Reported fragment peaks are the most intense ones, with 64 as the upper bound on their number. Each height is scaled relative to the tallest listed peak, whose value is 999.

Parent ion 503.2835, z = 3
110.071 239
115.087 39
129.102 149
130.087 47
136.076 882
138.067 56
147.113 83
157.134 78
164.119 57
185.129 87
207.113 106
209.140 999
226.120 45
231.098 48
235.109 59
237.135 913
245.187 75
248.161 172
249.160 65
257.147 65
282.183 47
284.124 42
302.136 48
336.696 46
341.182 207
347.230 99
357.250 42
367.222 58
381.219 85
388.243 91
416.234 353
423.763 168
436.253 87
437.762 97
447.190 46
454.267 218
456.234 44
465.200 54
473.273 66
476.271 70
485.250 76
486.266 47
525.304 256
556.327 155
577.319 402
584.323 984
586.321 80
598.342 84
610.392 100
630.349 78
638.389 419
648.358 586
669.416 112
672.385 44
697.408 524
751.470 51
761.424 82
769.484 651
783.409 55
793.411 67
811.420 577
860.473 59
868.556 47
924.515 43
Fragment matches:
mz,ion
147.11,y1 +K
248.16,y2 +T
347.23,y3 +V
476.27,y4 +E
577.32,y5 +T
648.36,y6 +A
811.42,y7 +Y
416.23,b4
257.15,b5(2+) +P
584.32,b6 +A
697.41,b7 +I
860.47,b8 +Y
129.10,y1-H2O
130.09,y1-NH3
630.35,y6-H2O
793.41,y7-H2O
556.33,a6
669.42,a7
157.13,int(AI-CO)
185.13,int(AI)
207.11,int(YA-CO)
231.10,int(TE)
235.11,int(YA)
282.18,int(PAI)
284.12,int(ATE-H2O)
302.14,int(ATE)
465.20,int(YATE)
136.08,immonium Y
Proposed sequence: KGMVPAIYATEVTK [0.90]
Mods: none
Mass error: +11.3 ppm
Taxon: Methanococcus maripaludis
Observed mass: 1506.829 Da
Residues whose order the peaks leave open: K1-V4

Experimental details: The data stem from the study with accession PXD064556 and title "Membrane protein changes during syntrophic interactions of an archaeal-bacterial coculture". Organisms in this study: Nitratidesulfovibrio vulgaris str. Hildenborough and Methanococcus maripaludis S2. Sample conditions: treatment: monoculture; material: whole cells; medium: CCMA medium, anaerobic, 37 °C; time: stationary phase. Proteins were subjected to digestion with trypsin. The mass spectrometer used was Orbitrap Exploris 480, with HCD as the fragmentation method.